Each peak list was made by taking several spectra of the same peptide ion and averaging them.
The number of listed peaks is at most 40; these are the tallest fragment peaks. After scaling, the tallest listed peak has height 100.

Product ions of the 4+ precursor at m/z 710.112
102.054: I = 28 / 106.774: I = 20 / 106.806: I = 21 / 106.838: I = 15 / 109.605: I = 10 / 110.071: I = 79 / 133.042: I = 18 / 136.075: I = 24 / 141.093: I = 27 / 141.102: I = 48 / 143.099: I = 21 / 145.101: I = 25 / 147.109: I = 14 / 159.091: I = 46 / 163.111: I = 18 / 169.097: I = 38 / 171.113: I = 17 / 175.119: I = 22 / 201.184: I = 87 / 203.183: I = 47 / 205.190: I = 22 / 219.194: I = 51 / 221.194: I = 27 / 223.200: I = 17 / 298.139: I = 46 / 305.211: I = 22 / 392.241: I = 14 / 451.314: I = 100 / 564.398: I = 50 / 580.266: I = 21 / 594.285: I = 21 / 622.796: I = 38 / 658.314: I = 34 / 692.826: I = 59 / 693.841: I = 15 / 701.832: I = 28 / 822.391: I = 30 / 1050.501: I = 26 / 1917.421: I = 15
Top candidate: (+304.21)-C(+57.02)DELVEHGASVC(+57.02)ESPAEVIK(+304.21), 0.90
Bonds covered: 9 of 19 | Protein: Glyoxylate/succinic semialdehyde reductase 1 (GLYR1, Q9LSV0) | Residues: 36-55 | Species: Arabidopsis thaliana | Residues the ladder does not order: C1-D2, E3-L4, V5-E6, V11-V18
Fragment assignments: 102.054 imm E, 110.071 imm H, 133.042 imm C(cam), 298.139 int(PAE), 305.211 whole tag, 451.314 y1, 564.398 y2, 580.266 b2, 594.285 b7++, 622.796 b8++, 658.314 b9++, 692.826 b10-H2O++, 701.832 b10++, 822.391 b4, 1050.501 b6

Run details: Biological source: Arabidopsis thaliana. Method used for fragmentation: HCD.